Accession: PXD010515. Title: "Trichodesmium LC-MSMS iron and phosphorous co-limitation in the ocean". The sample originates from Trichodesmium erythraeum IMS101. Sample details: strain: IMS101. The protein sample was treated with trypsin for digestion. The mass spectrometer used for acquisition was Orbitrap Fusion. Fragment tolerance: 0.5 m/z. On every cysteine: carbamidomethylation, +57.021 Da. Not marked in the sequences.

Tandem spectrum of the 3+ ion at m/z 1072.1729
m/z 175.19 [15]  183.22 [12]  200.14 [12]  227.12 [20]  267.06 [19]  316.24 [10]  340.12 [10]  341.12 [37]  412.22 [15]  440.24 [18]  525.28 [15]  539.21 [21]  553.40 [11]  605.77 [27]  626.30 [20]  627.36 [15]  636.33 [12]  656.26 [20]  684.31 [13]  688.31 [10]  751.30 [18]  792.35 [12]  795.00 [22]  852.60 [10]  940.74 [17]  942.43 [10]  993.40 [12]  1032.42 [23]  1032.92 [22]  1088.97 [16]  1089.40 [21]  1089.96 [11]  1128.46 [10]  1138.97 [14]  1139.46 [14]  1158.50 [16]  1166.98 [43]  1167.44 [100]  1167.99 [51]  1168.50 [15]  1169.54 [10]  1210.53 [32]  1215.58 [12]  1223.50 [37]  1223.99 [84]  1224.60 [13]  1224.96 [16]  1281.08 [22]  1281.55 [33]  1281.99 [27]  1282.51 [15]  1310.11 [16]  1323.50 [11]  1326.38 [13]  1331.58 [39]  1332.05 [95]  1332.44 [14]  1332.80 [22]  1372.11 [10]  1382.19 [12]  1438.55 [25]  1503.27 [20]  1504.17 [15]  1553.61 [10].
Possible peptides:
#1 LPENVTDIGVLTSYEEEDSIGREENSYR (confidence 0.90)
PTMs: none
Error: +0.6 ppm
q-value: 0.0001
From protein: Peptidase-like (Tery_1891, Q114C7)
Location: 925-952
Neutral mass: 3213.497 Da
Residues the ladder does not order: L1-E3, N4-V5, T12-E15, E16-D18, S19-E24, N25-Y27
Identified fragments:
175.19  y1
539.21  y4
1210.53  y10
605.77  y10^2
792.35  y13^2
1032.42  y17^2
1089.40  y18^2
1138.97  y19^2
1167.44  y20^2
1223.99  y21^2
1281.55  y22^2
1332.05  y23^2
1438.55  y25^2
340.12  b3
553.40  b5
993.40  y8-NH3
1372.11  y24-H2O^2
636.33  b6-H2O
751.30  b7-H2O
183.22  a2
525.28  a5
626.30  a6 or y15^3